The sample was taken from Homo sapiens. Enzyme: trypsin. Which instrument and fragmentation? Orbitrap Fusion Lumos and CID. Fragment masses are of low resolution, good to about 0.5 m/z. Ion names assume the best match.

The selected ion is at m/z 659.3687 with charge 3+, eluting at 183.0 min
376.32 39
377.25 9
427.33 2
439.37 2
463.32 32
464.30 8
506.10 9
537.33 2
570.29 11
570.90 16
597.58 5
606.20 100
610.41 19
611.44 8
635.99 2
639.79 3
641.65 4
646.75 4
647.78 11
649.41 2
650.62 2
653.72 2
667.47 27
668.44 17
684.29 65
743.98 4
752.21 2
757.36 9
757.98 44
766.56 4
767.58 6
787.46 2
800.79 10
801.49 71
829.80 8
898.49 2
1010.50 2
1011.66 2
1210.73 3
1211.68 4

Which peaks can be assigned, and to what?
y1+ +K(tmt) = 376.32; y2+ +S = 463.32; y3+ +F = 610.41; y4+ +G = 667.47; y5+ +V = 766.56; y9++ = 597.58; b7+ = 1010.50; b7++ = 506.10; b8++ +E = 570.29; b9+ +A = 1210.73; b9++ = 606.20; b11++ +VG = 684.29; b12++ +F = 757.36; b13++ +S = 800.79; y4-H2O+ = 649.41; y13-H2O++ or y13-NH3++ = 829.80; y1+ M+1 = 377.25; y2+ M+1 = 464.30; y3+ M+1 = 611.44

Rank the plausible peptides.
(tmt)-AAYTFNIEAVGFSK(tmt) (firm, 99%)

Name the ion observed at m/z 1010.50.
m/z 1010.50 is assigned as b7+, that is, the first 7 residues (AAYTFNI), charge 1+.

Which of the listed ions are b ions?
b7, b8, b9, b11, b12 and b13.

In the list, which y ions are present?
y1, y2, y3, y4, y5 and y9.